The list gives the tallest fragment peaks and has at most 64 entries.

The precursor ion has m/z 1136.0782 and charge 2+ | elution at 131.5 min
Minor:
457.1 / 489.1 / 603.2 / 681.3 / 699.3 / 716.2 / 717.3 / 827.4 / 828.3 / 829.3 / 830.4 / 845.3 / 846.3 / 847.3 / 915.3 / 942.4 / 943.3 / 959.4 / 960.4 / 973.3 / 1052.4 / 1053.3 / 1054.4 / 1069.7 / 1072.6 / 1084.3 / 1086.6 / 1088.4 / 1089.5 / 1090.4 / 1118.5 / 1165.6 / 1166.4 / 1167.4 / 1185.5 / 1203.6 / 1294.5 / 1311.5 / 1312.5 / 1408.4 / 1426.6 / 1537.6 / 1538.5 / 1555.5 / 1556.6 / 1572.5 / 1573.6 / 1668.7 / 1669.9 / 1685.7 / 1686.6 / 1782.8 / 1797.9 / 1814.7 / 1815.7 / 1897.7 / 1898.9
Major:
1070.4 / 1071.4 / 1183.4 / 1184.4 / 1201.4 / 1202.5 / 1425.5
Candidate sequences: {"TGQAVELFNQLPQELNDAQR": 0.99}
PTMs: none
Theoretical neutral mass: 2270.1291 Da
Backbone bonds with an ion: 13 of 19
Protein: Penicillin-binding protein activator LpoA (lpoA, P45464)
Precursor neutral mass: 2270.142 Da
Stretches of unproven order: T1-V5, A18-R20
Annotated peaks:
489.1  y4
603.2  y5
716.2  y6
845.3  y7
973.3  y8
1070.4  y9
1183.4  y10
1311.5  y11
1425.5  y12
1572.5  y13
1685.7  y14
1814.7  y15
457.1  b5
846.3  b8
960.4  b9
1088.4  b10
1201.4  b11
1426.6  b13
1782.8  b16
1897.7  b17
1052.4  y9-H2O
1053.3  y9-NH3
1166.4  y10-NH3
1294.5  y11-NH3
1797.9  y15-NH3
681.3  b7-H2O
942.4  b9-H2O
1537.6  b14-H2O
717.3  y6 13C
847.3  b8 13C
1054.4  y9-NH3 13C
1071.4  y9 13C
1089.5  b10 13C
1202.5  b11 13C
1312.5  y11 13C
1573.6  y13 13C
1686.6  y14 13C
1815.7  y15 13C
1898.9  b17 13C

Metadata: Organism of origin: Escherichia coli. Sample conditions: material: cells. The peptides come from proteins digested with trypsin. Measured on LTQ Orbitrap Elite (CID). Fragment m/z values are accurate only to about 0.5.